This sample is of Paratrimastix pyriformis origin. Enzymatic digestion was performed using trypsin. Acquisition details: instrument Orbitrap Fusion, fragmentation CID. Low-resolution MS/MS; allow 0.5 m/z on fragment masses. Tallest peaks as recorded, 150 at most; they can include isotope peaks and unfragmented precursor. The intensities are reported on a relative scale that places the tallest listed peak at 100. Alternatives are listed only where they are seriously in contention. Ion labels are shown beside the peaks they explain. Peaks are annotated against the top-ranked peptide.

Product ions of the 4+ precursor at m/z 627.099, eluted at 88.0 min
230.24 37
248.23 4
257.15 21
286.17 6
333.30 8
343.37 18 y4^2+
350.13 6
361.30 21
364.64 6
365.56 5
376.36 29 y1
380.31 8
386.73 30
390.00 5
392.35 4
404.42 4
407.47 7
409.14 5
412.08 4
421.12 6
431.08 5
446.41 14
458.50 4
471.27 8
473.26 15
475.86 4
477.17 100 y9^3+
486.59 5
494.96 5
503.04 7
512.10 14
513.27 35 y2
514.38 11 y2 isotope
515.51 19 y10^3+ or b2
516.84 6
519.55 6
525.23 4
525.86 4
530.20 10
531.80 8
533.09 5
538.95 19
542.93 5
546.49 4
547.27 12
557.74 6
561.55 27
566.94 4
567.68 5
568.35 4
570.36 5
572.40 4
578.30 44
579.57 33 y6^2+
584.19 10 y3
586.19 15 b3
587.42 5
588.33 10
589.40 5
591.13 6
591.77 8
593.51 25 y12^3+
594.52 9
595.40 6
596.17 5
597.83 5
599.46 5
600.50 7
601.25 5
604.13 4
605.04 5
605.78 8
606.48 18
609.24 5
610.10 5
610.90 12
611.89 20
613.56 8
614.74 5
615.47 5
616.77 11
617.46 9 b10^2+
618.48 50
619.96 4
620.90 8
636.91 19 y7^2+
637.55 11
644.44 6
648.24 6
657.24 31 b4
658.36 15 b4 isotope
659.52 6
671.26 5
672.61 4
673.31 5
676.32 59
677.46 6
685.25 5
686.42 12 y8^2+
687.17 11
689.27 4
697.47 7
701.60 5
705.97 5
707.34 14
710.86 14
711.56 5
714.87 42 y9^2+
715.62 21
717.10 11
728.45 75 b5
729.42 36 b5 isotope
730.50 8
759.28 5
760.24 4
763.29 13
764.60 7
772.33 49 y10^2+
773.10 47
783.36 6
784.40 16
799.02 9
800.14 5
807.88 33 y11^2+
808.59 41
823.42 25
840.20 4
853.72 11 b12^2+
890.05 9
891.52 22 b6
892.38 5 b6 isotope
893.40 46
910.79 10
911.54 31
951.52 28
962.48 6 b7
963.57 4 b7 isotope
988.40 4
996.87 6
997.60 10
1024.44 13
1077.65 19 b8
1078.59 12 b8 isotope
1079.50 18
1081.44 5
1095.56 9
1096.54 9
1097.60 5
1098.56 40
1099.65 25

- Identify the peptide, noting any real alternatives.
  [TMT6plex]-WVAAAYADGVDK[TMT6plex]DTAHK[TMT6plex] 99%

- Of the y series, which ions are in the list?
  y1, y2, y3, y4, y6, y7, y8, y9, y10, y11 and y12.

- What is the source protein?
  Armadillo-type fold (PAPYR_6159, A0ABQ8UIE4), residues 1434 to 1450.